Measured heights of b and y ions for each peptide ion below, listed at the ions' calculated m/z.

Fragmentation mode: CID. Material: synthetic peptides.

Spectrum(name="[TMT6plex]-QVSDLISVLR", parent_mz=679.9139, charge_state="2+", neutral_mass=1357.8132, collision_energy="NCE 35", mz=np.array([350.739, 358.229, 387.271, 457.297, 474.303, 544.329, 587.388, 659.356, 700.472, 772.440, 815.499, 885.524, 902.531, 972.556, 1001.599, 1071.625, 1184.709]), intensity=np.array([2, 30, 2, 17, 9, 13, 11, 100, 91, 26, 4, 21, 31, 14, 38, 7, 17]), label=["y6²⁺", "b1", "y3", "b2", "y4", "b3", "y5", "b4", "y6", "b5", "y7", "b6", "y8", "b7", "y9", "b8", "b9"])

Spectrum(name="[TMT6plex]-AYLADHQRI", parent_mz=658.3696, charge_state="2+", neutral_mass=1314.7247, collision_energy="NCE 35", mz=np.array([301.207, 416.262, 450.742, 464.271, 514.772, 553.320, 577.355, 592.822, 648.392, 668.347, 739.385, 763.419, 852.469, 900.478, 1015.532, 1028.536]), intensity=np.array([5, 2, 1, 6, 6, 98, 6, 11, 5, 1, 4, 100, 4, 3, 7, 2]), label=["b1", "y3", "b6²⁺", "b2", "b7²⁺", "y4", "b3", "b8²⁺", "b4", "y5", "y6", "b5", "y7", "b6", "y8", "b7"])

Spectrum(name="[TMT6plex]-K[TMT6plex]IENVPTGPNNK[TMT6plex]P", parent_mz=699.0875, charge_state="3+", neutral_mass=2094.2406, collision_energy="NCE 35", mz=np.array([294.218, 351.211, 399.737, 415.281, 428.248, 472.302, 473.328, 478.772, 521.837, 527.298, 570.363, 576.832, 587.428, 620.887, 633.854, 649.398, 701.414, 754.945, 798.467, 811.967, 829.555, 855.489, 943.598, 956.536, 990.596, 1042.666, 1053.589, 1139.719, 1152.657, 1240.767, 1266.700, 1297.788]), intensity=np.array([3, 3, 4, 21, 3, 100, 21, 4, 67, 27, 21, 5, 23, 21, 9, 27, 1, 10, 25, 15, 5, 20, 18, 13, 3, 54, 59, 1, 3, 10, 2, 4]), label=["b1²⁺", "y4²⁺", "y5²⁺", "b3²⁺", "y6²⁺", "b4²⁺", "y2", "y7²⁺", "b5²⁺", "y8²⁺", "b6²⁺", "y9²⁺", "b1", "b7²⁺", "y10²⁺", "b8²⁺", "y4", "b10²⁺", "y5", "b11²⁺", "b3", "y6", "b4", "y7", "b12²⁺", "b5", "y8", "b6", "y9", "b7", "y10", "b8"])

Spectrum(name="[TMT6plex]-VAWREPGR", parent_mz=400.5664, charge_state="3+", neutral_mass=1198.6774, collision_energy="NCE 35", mz=np.array([175.119, 232.140, 307.672, 329.239, 371.732, 436.253, 458.236, 484.779, 513.290, 586.355]), intensity=np.array([16, 5, 2, 100, 38, 60, 21, 6, 57, 14]), label=["y1", "y2", "y5²⁺", "b1", "b4²⁺", "b5²⁺", "y4", "b6²⁺", "b7²⁺", "b3"])

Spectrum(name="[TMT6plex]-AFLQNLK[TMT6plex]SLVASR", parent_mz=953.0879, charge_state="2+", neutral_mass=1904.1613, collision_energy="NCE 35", mz=np.array([301.207, 333.188, 432.257, 448.276, 545.341, 551.861, 561.360, 608.882, 632.373, 637.405, 672.912, 680.921, 689.418, 729.454, 737.463, 786.997, 802.988, 803.461, 822.516, 866.032, 916.545, 989.630, 1102.715, 1216.757, 1273.803, 1344.816, 1360.835, 1457.900, 1473.919, 1572.988, 1604.969, 1644.025, 1731.057]), intensity=np.array([27, 21, 21, 69, 18, 6, 60, 11, 53, 22, 20, 46, 61, 28, 65, 100, 67, 81, 85, 78, 51, 53, 38, 96, 52, 80, 21, 61, 31, 39, 49, 21, 48]), label=["b1", "y3", "y4", "b2", "y5", "y8²⁺", "b3", "y9²⁺", "y6", "b7²⁺", "y10²⁺", "b8²⁺", "b4", "y11²⁺", "b9²⁺", "b10²⁺", "y12²⁺", "b5", "b11²⁺", "b12²⁺", "b6", "y7", "y8", "y9", "b7", "y10", "b8", "y11", "b9", "b10", "y12", "b11", "b12"])

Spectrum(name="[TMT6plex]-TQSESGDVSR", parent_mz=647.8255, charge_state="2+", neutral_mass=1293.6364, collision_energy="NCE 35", mz=np.array([262.151, 331.218, 361.219, 459.276, 476.246, 533.268, 546.308, 620.300, 675.351, 749.342, 762.383, 819.405, 836.374, 934.432, 964.433, 1033.500, 1120.532]), intensity=np.array([2, 7, 64, 9, 2, 3, 7, 25, 19, 4, 5, 3, 9, 100, 6, 13, 9]), label=["y2", "b1", "y3", "b2", "y4", "y5", "b3", "y6", "b4", "y7", "b5", "b6", "y8", "b7", "y9", "b8", "b9"])

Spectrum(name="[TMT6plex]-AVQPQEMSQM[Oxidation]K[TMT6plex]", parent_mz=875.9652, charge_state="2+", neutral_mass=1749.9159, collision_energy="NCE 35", mz=np.array([301.207, 376.276, 400.276, 499.746, 523.311, 528.334, 612.302, 625.387, 651.370, 725.865, 738.402, 753.446, 869.442, 882.488, 998.485, 1013.529, 1100.561, 1126.543, 1223.596, 1228.619, 1351.655, 1375.655, 1450.723]), intensity=np.array([25, 10, 41, 1, 5, 100, 7, 1, 3, 2, 9, 9, 1, 13, 6, 15, 5, 3, 80, 8, 13, 5, 9]), label=["b1", "y1", "b2", "y6²⁺", "y2", "b3", "y8²⁺", "b4", "y3", "y10²⁺", "y4", "b5", "y5", "b6", "y6", "b7", "b8", "y7", "y8", "b9", "y9", "b10", "y10"])